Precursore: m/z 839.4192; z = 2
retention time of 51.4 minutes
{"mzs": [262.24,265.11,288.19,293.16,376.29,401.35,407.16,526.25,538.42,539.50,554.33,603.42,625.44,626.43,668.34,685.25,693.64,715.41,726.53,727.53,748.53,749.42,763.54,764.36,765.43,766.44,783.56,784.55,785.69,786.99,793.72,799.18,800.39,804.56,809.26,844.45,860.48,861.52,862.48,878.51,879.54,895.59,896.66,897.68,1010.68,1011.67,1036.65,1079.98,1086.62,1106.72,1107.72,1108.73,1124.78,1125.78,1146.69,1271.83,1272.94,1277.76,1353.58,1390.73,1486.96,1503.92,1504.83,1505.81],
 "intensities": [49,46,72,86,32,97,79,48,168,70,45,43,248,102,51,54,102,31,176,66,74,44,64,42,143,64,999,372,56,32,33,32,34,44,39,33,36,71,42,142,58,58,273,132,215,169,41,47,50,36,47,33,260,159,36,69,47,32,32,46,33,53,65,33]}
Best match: YENFNNLGTSHLLR
Match probability: 0.99
Next best: none close
PTMs: none
Molecular formula: C74H112N22O23
Calculated mass: 1676.8271 Da
Backbone bonds with an ion: 12 of 13
Measured neutral mass: 1676.824 Da
Residues whose order the peaks leave open: Y1-E2
Fragment assignments: 783.56 = y7 | 784.55 = y7 isotope | 896.66 = y8 | 1124.78 = y10 | 625.44 = y5 | 1010.68 = y9 | 726.53 = y6 | 1011.67 = y9 isotope | 538.42 = y4 | 1125.78 = y10 isotope | 765.43 = b6-NH3 or y7-H2O | 878.51 = b7-NH3 or y8-H2O | 897.68 = y8 isotope | 626.43 = y5 isotope | 693.64 = y12 2+ | 401.35 = y3 | 293.16 = b2 | 407.16 = b3 | 288.19 = y2 | 539.50 = y4 isotope | 1271.83 = y11 | 727.53 = y6 isotope | 895.59 = b7 | 1503.92 = b13 | 668.34 = b5 | 526.25 = a4 | 1107.72 = y10-NH3 | 1272.94 = y11 isotope | 1390.73 = b12 | 265.11 = a2 | 554.33 = b4 | 1036.65 = b9-NH3 | 1106.72 = y10-H2O | 1108.73 = y10-NH3 isotope | 1277.76 = b11

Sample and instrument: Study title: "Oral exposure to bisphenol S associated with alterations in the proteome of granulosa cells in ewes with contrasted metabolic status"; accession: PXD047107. Origin (species): Ovis aries. Conditions of this sample: strain: Ile-de-France; material: granulosa cells from preovulatory follicles; fraction: gel band 3. Digestion was done with trypsin. The measurements were made on LTQ Orbitrap Velos. MS2 resolution: low (0.5 m/z tolerance).